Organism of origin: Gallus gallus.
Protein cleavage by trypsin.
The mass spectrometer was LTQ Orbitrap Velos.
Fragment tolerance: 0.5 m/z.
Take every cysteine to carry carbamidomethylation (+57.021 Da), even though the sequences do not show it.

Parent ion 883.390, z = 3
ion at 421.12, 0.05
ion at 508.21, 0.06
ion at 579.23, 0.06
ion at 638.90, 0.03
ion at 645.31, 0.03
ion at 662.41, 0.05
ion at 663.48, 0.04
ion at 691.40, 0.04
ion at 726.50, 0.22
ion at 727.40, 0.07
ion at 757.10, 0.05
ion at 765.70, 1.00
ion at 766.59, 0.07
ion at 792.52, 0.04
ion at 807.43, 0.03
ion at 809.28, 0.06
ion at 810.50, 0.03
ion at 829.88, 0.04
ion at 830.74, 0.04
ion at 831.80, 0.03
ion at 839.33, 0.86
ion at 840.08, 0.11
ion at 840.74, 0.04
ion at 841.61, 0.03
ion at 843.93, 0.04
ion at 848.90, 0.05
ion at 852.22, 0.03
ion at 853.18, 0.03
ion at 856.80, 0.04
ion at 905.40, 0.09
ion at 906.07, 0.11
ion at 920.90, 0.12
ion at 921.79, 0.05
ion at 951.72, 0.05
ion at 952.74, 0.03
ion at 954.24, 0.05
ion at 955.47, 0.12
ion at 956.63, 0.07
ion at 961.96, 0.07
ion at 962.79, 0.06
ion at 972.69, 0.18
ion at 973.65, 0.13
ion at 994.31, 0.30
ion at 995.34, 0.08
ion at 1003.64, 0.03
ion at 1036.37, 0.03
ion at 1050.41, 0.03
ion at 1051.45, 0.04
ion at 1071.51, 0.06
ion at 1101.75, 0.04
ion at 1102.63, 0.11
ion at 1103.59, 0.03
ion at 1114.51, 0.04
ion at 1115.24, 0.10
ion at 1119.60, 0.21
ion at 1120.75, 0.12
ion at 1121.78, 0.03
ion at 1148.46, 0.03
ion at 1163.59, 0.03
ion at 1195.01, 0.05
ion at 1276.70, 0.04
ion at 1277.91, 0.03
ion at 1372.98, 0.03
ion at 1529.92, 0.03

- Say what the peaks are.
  [(421.12, "y3"), (508.21, "y4"), (579.23, "y5"), (726.50, "y6"), (839.33, "y7"), (1276.70, "y10"), (765.70, "y13(2+)"), (920.90, "y15(2+)"), (994.31, "y16(2+)"), (1050.41, "y17(2+)"), (662.41, "b6"), (809.28, "b7"), (972.69, "b8"), (1119.60, "b9"), (905.40, "b15(2+)"), (961.96, "b16(2+)"), (1114.51, "b19(2+)"), (645.31, "b6-NH3"), (955.47, "b8-NH3"), (1102.63, "b9-NH3"), (727.40, "y6 isotope"), (956.63, "b8-NH3 isotope"), (973.65, "b8 isotope"), (1103.59, "b9-NH3 isotope"), (1120.75, "b9 isotope")]

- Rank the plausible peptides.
  NFDGDIFYFPGVCNYIFASNCK, very strong

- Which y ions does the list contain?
  y3, y4, y5, y6, y7, y10, y13, y15, y16 and y17.